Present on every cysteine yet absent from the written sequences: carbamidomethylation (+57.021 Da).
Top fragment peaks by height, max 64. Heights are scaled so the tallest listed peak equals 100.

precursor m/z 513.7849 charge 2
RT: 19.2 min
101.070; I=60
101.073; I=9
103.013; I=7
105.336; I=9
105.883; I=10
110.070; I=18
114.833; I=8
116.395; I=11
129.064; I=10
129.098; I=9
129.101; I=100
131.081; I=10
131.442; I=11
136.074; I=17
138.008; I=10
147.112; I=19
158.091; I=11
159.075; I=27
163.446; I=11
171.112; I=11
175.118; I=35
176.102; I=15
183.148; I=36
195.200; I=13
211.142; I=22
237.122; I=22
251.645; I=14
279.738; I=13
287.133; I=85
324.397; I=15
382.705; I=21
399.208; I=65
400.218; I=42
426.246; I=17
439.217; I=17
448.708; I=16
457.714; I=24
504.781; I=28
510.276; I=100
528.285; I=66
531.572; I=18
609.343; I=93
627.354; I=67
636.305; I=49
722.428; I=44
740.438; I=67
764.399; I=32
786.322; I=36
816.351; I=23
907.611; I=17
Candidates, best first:
* TGQLVLSH[+15.9949]R, 0.25
Neutral mass: 1025.555 Da
Assigned peaks: 510.28 y4-18, 609.34 y5-18, 287.13 b3, 740.44 y6, 627.35 y5, 528.29 y4, 101.07 immonium Q, 722.43 y6-18, 400.22 b4, 175.12 y1, 504.78 precursor-18(2+), 159.08 b2, 110.07 immonium H, 158.09 y1-17, 131.08 a2

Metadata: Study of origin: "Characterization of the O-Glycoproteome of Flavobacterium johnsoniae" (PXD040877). Species of origin: Flavobacterium johnsoniae UW101. Experimental condition: strain: UW101; material: soluble fraction; extract: SDS-PAGE gel bands, trypsin digest. Digest: trypsin. The instrument in this experiment was Orbitrap Fusion Lumos.